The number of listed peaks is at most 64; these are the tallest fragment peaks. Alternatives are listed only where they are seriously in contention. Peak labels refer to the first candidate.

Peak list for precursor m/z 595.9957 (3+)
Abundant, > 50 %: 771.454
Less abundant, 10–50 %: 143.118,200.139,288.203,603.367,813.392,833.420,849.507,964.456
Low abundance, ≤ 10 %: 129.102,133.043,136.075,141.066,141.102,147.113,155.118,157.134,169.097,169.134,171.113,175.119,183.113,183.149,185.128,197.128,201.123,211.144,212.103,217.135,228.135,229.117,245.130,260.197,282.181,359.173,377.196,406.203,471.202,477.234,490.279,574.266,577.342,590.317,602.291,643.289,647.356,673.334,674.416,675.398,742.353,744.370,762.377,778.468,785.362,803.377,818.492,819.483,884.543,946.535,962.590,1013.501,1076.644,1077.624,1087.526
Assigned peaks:
m/z 133.043: imm(C(cam))
m/z 143.118: a2
m/z 171.113: b2
m/z 175.119: y1
m/z 282.181: internal ALP
m/z 377.196: y3
m/z 471.202: b5-H2O
m/z 490.279: y4
m/z 590.317: precursor-NH3³⁺
m/z 602.291: b6
m/z 603.367: y5
m/z 673.334: b7
m/z 744.370: b8
m/z 771.454: y7
m/z 813.392: b9-H2O
m/z 884.543: y8
Peptide: AVC[Carbamidomethyl]SALAASALPALIMAR
Confidence in the match: 99%
Also possible: none in contention
Modified residues: carbamidomethylation on C3
Share of listed intensity explained: 42%
Cleavages seen: 10 of 17
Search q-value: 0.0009
From protein: Large ribosomal subunit protein uL4 C-terminal domain-containing protein (NEMVEDRAFT_v1g237610, A7SZ61)
Taxon: Nematostella vectensis
Specificity: one end was not made by the enzyme
Residues the ladder does not order: A1-V2, C3-L6, S9-A10, P12-A13, M16-A17

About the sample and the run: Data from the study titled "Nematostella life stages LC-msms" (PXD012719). Species sampled: Nematostella vectensis. Proteins were proteolysed with trypsin. The instrument in this experiment was Q Exactive. Fragments with a clear isotope pattern were recalculated as singly charged ions.